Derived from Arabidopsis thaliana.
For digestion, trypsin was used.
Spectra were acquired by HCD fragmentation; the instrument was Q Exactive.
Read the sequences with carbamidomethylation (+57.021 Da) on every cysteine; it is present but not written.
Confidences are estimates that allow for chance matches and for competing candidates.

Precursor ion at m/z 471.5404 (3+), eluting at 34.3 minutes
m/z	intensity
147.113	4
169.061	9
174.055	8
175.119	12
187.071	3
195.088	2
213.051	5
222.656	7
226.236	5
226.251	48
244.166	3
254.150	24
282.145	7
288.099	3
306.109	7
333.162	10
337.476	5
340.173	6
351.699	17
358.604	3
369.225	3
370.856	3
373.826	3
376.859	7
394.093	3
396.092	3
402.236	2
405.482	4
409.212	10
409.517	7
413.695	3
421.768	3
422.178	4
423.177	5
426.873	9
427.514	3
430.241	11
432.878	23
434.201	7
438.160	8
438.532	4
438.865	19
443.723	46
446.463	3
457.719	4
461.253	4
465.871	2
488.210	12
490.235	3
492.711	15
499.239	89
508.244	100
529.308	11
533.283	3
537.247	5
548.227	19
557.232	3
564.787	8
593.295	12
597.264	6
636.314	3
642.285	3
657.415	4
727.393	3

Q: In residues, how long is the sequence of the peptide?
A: The peptide has 11 residues.

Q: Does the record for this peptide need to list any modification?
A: Yes, it bears phosphorylation on S5.

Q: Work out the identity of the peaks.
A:
175.119,y1+ +R
222.656,y3++ +IR
351.699,y5++ +EE
409.212,y6++ +D
492.711,y7++ +S[+79.9663]
557.232,y8++ +E
409.517,y9+++ +I
642.285,y10++ +G
187.071,b2+ +EG
443.723,y7-H3PO4++
508.244,y8-H3PO4++
548.227,y8-H2O++
564.787,y9-H3PO4++
593.295,y10-H3PO4++
169.061,b2-H2O+
282.145,b3-H2O+

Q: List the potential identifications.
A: EGIES[+79.9663]DEEIRR, 99%